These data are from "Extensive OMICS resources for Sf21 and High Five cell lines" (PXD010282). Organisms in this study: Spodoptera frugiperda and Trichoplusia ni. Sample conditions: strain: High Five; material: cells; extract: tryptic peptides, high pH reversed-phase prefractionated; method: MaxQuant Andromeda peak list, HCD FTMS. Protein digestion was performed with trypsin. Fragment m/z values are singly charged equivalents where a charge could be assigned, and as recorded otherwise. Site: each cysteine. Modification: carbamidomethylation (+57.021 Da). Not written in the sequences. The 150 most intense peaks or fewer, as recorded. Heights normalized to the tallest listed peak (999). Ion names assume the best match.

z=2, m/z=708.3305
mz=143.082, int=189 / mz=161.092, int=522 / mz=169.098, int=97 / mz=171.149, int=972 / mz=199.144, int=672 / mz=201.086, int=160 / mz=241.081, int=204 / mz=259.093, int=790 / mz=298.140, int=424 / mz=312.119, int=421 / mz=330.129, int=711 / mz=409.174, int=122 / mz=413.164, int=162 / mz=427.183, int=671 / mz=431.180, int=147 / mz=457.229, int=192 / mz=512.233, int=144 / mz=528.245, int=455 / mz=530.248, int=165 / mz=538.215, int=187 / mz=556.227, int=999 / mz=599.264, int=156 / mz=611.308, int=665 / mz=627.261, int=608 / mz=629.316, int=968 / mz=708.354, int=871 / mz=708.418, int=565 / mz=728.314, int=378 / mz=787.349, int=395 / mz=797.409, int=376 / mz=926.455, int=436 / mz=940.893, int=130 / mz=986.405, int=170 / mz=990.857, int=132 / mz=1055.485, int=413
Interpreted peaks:
161.09 → y2 +AA
787.35 → y8
199.14 → b2 +VV
457.23 → b4 +EE
629.32 → b6 +AT
797.41 → b8 +PA
926.46 → b9 +E
1055.49 → b10 +E
143.08 → y2-H2O
611.31 → b6-H2O
171.15 → a2
169.10 → internal PA
201.09 → internal EA
241.08 → internal EE-H2O
259.09 → internal EE
298.14 → internal PAE
312.12 → internal EEA-H2O
330.13 → internal EEA
427.18 → internal PAEE
431.18 → internal EEAT
556.23 → internal PAEEE
627.26 → internal PAEEEA
Candidate sequences:
1) VVEEATPAEEEAAA: 0.99
Chemical formula: C59H94N14O26
Precursor mass error: +0.1 ppm
Backbone bonds with an ion: 7 of 13
Organism: Trichoplusia ni
Measured neutral mass: 1414.646 Da